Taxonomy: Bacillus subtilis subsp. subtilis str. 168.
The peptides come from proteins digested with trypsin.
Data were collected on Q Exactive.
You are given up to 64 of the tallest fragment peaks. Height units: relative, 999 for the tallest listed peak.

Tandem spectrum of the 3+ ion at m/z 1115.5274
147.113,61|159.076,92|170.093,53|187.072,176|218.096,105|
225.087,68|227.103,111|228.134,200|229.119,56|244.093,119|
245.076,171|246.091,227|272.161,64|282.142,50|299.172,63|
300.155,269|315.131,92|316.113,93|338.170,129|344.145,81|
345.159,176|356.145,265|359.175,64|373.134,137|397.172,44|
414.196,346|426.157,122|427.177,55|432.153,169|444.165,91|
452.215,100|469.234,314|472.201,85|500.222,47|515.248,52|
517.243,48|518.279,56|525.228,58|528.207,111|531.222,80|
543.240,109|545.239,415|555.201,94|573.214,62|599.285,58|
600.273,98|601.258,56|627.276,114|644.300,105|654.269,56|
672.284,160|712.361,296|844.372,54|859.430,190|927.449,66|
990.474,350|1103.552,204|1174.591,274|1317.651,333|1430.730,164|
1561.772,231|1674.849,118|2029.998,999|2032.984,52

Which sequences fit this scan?
DAINMVEAGADEVPEEIMLE[+14.0157]AIMFGHEEIK (high)

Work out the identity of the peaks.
{"y1 +K": 147.113, "y4 +EEI": 518.279, "y6 +GH": 712.361, "y7 +F": 859.430, "y8 +M": 990.474, "y9 +I": 1103.552, "y10 +A": 1174.591, "y11 +E[+14.0157]": 1317.651, "y12 +L": 1430.730, "y13 +M": 1561.772, "y14 +I": 1674.849, "y17 +PEE": 2029.998, "b2 +DA": 187.072, "b3 +I": 300.155, "b4 +N": 414.196, "b5 +M": 545.239, "b6 +V": 644.300, "b3-H2O": 282.142, "b4-NH3": 397.172, "b5-NH3": 528.207, "b6-NH3": 627.276, "a2": 159.076, "a3": 272.161, "a5": 517.243, "int NM-CO": 218.096, "int PE": 227.103, "int IN": 228.134, "int VE": 229.119, "int GAD": 244.093, "int DE": 245.076, "int NM": 246.091, "int AIN": 299.172, "int AGAD": 315.131, "int ADE": 316.113, "int DEV": 344.145, "int NMV": 345.159, "int PEE": 356.145, "int INM": 359.175, "int GADE": 373.134, "int PEEIM": 600.273}

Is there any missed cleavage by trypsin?
No site was missed.

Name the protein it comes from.
Polyribonucleotide nucleotidyltransferase (pnp, P50849), residues 184 to 213.

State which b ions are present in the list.
b2, b3, b4, b5 and b6.